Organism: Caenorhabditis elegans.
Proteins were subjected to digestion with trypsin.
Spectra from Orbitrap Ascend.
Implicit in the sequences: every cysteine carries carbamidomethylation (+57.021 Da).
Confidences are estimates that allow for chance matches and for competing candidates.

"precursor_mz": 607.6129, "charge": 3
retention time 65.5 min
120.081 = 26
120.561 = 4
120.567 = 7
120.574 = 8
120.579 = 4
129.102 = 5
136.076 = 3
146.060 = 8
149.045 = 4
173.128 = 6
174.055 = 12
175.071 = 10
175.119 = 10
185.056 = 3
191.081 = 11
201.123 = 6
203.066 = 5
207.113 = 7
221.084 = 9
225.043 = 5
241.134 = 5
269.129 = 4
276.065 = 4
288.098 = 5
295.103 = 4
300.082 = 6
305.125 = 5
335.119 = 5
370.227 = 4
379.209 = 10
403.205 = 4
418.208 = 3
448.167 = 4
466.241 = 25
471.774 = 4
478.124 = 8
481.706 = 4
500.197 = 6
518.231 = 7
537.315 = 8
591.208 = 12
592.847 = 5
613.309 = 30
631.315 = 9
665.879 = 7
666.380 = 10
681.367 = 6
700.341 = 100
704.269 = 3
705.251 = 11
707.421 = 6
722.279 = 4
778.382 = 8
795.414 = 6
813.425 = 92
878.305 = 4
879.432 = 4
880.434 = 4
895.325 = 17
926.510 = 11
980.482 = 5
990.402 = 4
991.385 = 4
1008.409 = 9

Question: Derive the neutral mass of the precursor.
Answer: Neutral mass = 3 × (m/z − 1.00728) = 1819.817 Da.

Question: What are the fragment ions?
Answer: y1 +R at 175.119, y3 +GF at 379.209, y4 +S at 466.241, y5 +F at 613.309, y6 +S at 700.341, y7 +L at 813.425, y8 +L at 926.510, b2 +DS at 203.066, b4 +DC at 478.124, b5 +L at 591.208, b6 +N at 705.251, b7 +W[Trp->Kynurenin] at 895.325, b8 +L at 1008.409, y7-H2O at 795.414, b2-H2O at 185.056, b3-H2O at 300.082, b7-NH3 at 878.305, b8-H2O at 990.402, b8-NH3 at 991.385, a2 at 175.071, LS-CO internal at 173.128, LS internal at 201.123, DC internal at 276.065, NW[Trp->Kynurenin] internal at 305.125, LNW[Trp->Kynurenin] internal at 418.208, immonium F at 120.081

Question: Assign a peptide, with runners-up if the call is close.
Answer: DSDCLNW[Trp->Kynurenin]LLSFSGFR (90%)

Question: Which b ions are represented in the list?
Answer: b2, b4, b5, b6, b7 and b8.

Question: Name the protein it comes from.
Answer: Condensin complex subunit dpy-26 (dpy-26, G5EGE9), residues 885 to 899.

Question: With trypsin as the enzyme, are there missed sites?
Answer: None were missed.